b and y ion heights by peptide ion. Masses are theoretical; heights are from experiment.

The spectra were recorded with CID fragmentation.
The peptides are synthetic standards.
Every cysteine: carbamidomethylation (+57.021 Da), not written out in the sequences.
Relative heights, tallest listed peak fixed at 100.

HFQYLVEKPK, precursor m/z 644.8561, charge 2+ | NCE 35
• 244.1656;32 [y2]
• 285.1346;51 [b2]
• 345.1739;2 [b5²⁺]
• 357.2314;37 [y6²⁺]
• 372.2605;21 [y3]
• 394.7081;1 [b6²⁺]
• 413.1932;10 [b3]
• 438.7631;4 [y7²⁺]
• 459.2294;10 [b7²⁺]
• 501.3031;14 [y4]
• 502.7924;7 [y8²⁺]
• 523.2769;2 [b8²⁺]
• 571.8033;16 [b9²⁺]
• 576.2565;44 [b4]
• 600.3715;44 [y5]
• 689.3406;22 [b5]
• 713.4556;20 [y6]
• 788.4090;37 [b6]
• 876.5189;49 [y7]
• 917.4516;60 [b7]
• 1004.5775;100 [y8]
• 1045.5465;51 [b8]
• 1142.5994;5 [b9]
• 1151.6459;31 [y9]

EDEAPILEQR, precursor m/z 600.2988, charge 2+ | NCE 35
• 245.0768;2 [b2]
• 303.1775;10 [y2]
• 374.1194;4 [b3]
• 378.2242;21 [y6²⁺]
• 413.7427;5 [y7²⁺]
• 432.2201;25 [y3]
• 445.1565;10 [b4]
• 478.2640;2 [y8²⁺]
• 545.3042;30 [y4]
• 655.2933;4 [b6]
• 658.3882;3 [y5]
• 755.4410;100 [y6]
• 768.3774;5 [b7]
• 826.4781;10 [y7]
• 897.4200;3 [b8]
• 955.5208;4 [y8]
• 1025.4786;1 [b9]

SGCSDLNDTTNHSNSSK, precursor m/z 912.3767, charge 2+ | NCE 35
• 305.0914;7 [b3]
• 321.1768;11 [y3]
• 392.1234;2 [b4]
• 435.2198;12 [y4]
• 488.2281;2 [y9²⁺]
• 507.1504;20 [b5]
• 522.2518;48 [y5]
• 602.7631;18 [y11²⁺]
• 620.2344;18 [b6]
• 651.7544;3 [b12²⁺]
• 659.3107;54 [y6]
• 716.8186;14 [y13²⁺]
• 734.2774;11 [b7]
• 752.2919;6 [b14²⁺]
• 760.3346;30 [y14²⁺]
• 773.3536;43 [y7]
• 795.8079;6 [b15²⁺]
• 839.3239;10 [b16²⁺]
• 840.3499;33 [y15²⁺]
• 849.3043;47 [b8]
• 868.8607;8 [y16²⁺]
• 874.4013;36 [y8]
• 950.3520;8 [b9]
• 975.4490;100 [y9]
• 1051.3997;5 [b10]
• 1090.4760;51 [y10]
• 1165.4426;8 [b11]
• 1204.5189;83 [y11]
• 1302.5015;42 [b12]
• 1317.6029;48 [y12]
• 1389.5336;15 [b13]
• 1432.6299;11 [y13]
• 1503.5764;17 [b14]
• 1519.6619;8 [y14]
• 1590.6085;5 [b15]
• 1677.6405;3 [b16]
• 1679.6926;1 [y15]

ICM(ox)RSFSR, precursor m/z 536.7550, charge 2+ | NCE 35
• 175.1190;13 [y1]
• 262.1510;4 [y2]
• 274.1220;11 [b2]
• 289.1329;1 [b4²⁺]
• 326.6799;2 [y5²⁺]
• 400.1976;11 [y6²⁺]
• 406.1831;2 [b6²⁺]
• 409.2194;8 [y3]
• 421.1574;3 [b3]
• 449.6991;6 [b7²⁺]
• 480.2129;11 [y7²⁺]
• 496.2514;100 [y4]
• 577.2585;6 [b4]
• 652.3525;4 [y5]
• 664.2905;5 [b5]
• 799.3879;2 [y6]
• 811.3589;8 [b6]
• 898.3910;15 [b7]

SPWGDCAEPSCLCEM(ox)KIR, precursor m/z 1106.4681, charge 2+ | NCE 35
• 371.1714;2 [b3]
• 416.2980;1 [y3]
• 543.2198;10 [b5]
• 563.3334;10 [y4]
• 655.3067;5 [y10²⁺]
• 692.3760;2 [y5]
• 703.2504;2 [b6]
• 719.8280;3 [y11²⁺]
• 774.2875;5 [b7]
• 835.3619;23 [y13²⁺]
• 852.4066;8 [y6]
• 892.8754;3 [y14²⁺]
• 903.3301;44 [b8]
• 921.3861;29 [y15²⁺]
• 962.8702;1 [b16²⁺]
• 965.4907;4 [y7]
• 1000.3829;3 [b9]
• 1014.4257;43 [y16²⁺]
• 1019.4123;3 [b17²⁺]
• 1062.9521;16 [y17²⁺]
• 1087.4149;2 [b10]
• 1125.5214;3 [y8]
• 1212.5533;3 [y9]
• 1247.4456;7 [b11]
• 1309.6061;100 [y10]
• 1360.5297;3 [b12]
• 1438.6487;14 [y11]
• 1509.6858;8 [y12]
• 1520.5603;3 [b13]
• 1649.6029;4 [b14]
• 1669.7164;13 [y13]
• 1784.7434;1 [y14]
• 1841.7649;5 [y15]

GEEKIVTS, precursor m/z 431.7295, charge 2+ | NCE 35
• 187.0713;40 [b2]
• 207.0975;52 [y2]
• 306.1660;8 [y3]
• 316.1139;8 [b3]
• 338.6974;2 [y6²⁺]
• 379.2082;31 [b7²⁺]
• 403.2187;4 [y7²⁺]
• 419.2500;6 [y4]
• 444.2089;4 [b4]
• 547.3450;20 [y5]
• 557.2930;15 [b5]
• 656.3614;100 [b6]
• 676.3876;91 [y6]
• 757.4091;80 [b7]

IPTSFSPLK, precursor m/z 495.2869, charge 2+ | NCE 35
• 211.1441;6 [b2]
• 312.1918;1 [b3]
• 357.2496;1 [y3]
• 390.2185;3 [y7²⁺]
• 438.7449;100 [y8²⁺]
• 444.2816;3 [y4]
• 591.3501;5 [y5]
• 678.3821;7 [y6]
• 779.4298;18 [y7]
• 843.4611;2 [b8]
• 876.4825;9 [y8]

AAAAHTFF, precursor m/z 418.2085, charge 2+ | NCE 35
• 143.0815;23 [b2]
• 166.0863;45 [y1]
• 214.1186;5 [b3]
• 285.1557;1 [b4]
• 313.1547;6 [y2]
• 335.6690;9 [b7²⁺]
• 347.1714;16 [y6²⁺]
• 382.6899;7 [y7²⁺]
• 422.2146;1 [b5]
• 523.2623;4 [b6]
• 551.2612;5 [y4]
• 622.2984;15 [y5]
• 670.3307;82 [b7]
• 693.3355;100 [y6]
• 764.3726;5 [y7]

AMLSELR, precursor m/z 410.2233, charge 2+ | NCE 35
• 175.1190;25 [y1]
• 203.0849;38 [b2]
• 288.2030;5 [y2]
• 309.1845;6 [y5²⁺]
• 316.1689;17 [b3]
• 374.7047;5 [y6²⁺]
• 403.2010;4 [b4]
• 417.2456;5 [y3]
• 504.2776;41 [y4]
• 532.2435;3 [b5]
• 617.3617;100 [y5]
• 645.3276;1 [b6]

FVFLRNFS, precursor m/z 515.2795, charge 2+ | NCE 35
• 247.1441;33 [b2]
• 253.1183;2 [y2]
• 262.1348;2 [y4²⁺]
• 367.1612;2 [y3]
• 392.2110;17 [y6²⁺]
• 394.2125;9 [b3]
• 441.7452;2 [y7²⁺]
• 462.7581;36 [b7²⁺]
• 507.2966;21 [b4]
• 523.2623;12 [y4]
• 636.3464;18 [y5]
• 663.3977;4 [b5]
• 777.4406;5 [b6]
• 783.4148;100 [y6]
• 882.4832;1 [y7]
• 924.5090;3 [b7]

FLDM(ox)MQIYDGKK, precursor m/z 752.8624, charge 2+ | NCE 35
• 261.1598;18 [b2]
• 332.2292;50 [y3]
• 376.1867;27 [b3]
• 426.2347;5 [y7²⁺]
• 447.2562;36 [y4]
• 491.7549;14 [y8²⁺]
• 523.2221;18 [b4]
• 565.2726;55 [y9²⁺]
• 610.3195;86 [y5]
• 622.7861;77 [y10²⁺]
• 654.2626;23 [b5]
• 679.3282;36 [y11²⁺]
• 679.8096;32 [b11²⁺]
• 723.4036;100 [y6]
• 782.3212;23 [b6]
• 851.4622;50 [y7]
• 895.4052;36 [b7]
• 982.5026;55 [y8]
• 1058.4685;14 [b8]
• 1129.5381;27 [y9]
• 1173.4955;36 [b9]
• 1244.5649;50 [y10]
• 1357.6490;5 [y11]
• 1358.6119;9 [b11]

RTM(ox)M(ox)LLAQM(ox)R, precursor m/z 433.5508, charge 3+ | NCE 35
• 175.1190;2 [y1]
• 225.6101;1 [y3²⁺]
• 261.1287;9 [y4²⁺]
• 276.6171;11 [b4²⁺]
• 317.6707;6 [y5²⁺]
• 322.1544;5 [y2]
• 333.1591;45 [b5²⁺]
• 389.7011;88 [b6²⁺]
• 405.1915;4 [b3]
• 425.2197;28 [b7²⁺]
• 447.7304;1 [y7²⁺]
• 450.2129;25 [y3]
• 489.2490;2 [b8²⁺]
• 521.2501;100 [y4]
• 552.2269;10 [b4]
• 562.7667;3 [b9²⁺]
• 634.3341;19 [y5]
• 665.3109;33 [b5]
• 778.3950;6 [b6]

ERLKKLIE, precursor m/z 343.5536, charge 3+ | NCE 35
• 148.0604;52 [y1]
• 261.1445;4 [y2]
• 286.1510;3 [b2]
• 315.7129;42 [y5²⁺]
• 328.2161;18 [b5²⁺]
• 372.2549;2 [y6²⁺]
• 374.2286;3 [y3]
• 384.7581;12 [b6²⁺]
• 399.2350;2 [b3]
• 441.3002;100 [b7²⁺]
• 450.3055;8 [y7²⁺]
• 502.3235;3 [y4]
• 527.3300;3 [b4]